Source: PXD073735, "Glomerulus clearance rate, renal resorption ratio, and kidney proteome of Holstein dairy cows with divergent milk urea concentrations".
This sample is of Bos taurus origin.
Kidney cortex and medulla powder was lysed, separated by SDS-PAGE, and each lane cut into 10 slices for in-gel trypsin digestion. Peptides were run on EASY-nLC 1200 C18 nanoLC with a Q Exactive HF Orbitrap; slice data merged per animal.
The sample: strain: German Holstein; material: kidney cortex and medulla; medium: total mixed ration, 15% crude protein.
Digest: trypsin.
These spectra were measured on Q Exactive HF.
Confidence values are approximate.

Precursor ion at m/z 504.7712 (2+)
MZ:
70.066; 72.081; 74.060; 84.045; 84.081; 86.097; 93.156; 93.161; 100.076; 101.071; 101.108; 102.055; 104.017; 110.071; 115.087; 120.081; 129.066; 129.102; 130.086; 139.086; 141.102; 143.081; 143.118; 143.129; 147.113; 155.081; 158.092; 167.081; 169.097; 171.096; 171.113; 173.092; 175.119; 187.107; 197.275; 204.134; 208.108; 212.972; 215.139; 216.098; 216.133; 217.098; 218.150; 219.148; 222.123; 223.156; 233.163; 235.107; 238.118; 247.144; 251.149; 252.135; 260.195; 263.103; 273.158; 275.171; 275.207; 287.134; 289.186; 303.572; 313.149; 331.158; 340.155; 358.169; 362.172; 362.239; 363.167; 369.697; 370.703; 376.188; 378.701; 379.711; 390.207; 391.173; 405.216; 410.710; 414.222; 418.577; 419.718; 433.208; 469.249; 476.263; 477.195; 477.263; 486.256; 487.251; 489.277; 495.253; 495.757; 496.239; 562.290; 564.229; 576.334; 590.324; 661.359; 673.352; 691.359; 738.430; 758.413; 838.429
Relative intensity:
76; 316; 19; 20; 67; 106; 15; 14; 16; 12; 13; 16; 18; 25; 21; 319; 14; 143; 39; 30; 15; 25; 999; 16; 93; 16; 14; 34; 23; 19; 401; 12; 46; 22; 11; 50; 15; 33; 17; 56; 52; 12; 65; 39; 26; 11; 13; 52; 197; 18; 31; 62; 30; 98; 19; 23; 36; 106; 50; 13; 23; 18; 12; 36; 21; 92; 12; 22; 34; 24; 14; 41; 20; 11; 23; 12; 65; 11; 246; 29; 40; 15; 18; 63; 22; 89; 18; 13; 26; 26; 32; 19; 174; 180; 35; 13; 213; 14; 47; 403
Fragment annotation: 147.113 y1 +K, 275.207 y2 +K, 362.239 y3 +S, 477.263 y4 +D, 576.334 y5 +V, 691.359 y6 +D, 838.429 y7 +F, 419.718 y7^2, 469.249 y8^2 +V, 171.113 b2 +AV, 433.208 b4 +FD, 129.102 y1-18, 130.086 y1-17, 673.352 y6-18, 410.710 y7-18^2, 143.118 a2, 216.133 internal SK, 219.148 internal VF-28, 235.107 internal FD-28, 247.144 internal VF, 263.103 internal FD, 313.149 internal DSK-18, 331.158 internal DSK, 362.172 internal VFD, 477.195 internal FDVD, 72.081 immonium V, 84.081 immonium K-17, 101.108 immonium K, 120.081 immonium F
Peptide candidates:
- AVFDVDSKK, 99%
Modifications: none; Formula: C45H73N11O15; Monoisotopic mass: 1007.5288 Da; Share of listed intensity explained: 63%; Backbone bonds with an ion: 8 of 8; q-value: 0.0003; From protein: Succinyl-CoA:3-ketoacid-coenzyme A transferase (OXCT1, A0A3Q1LIX4); Location: 474-482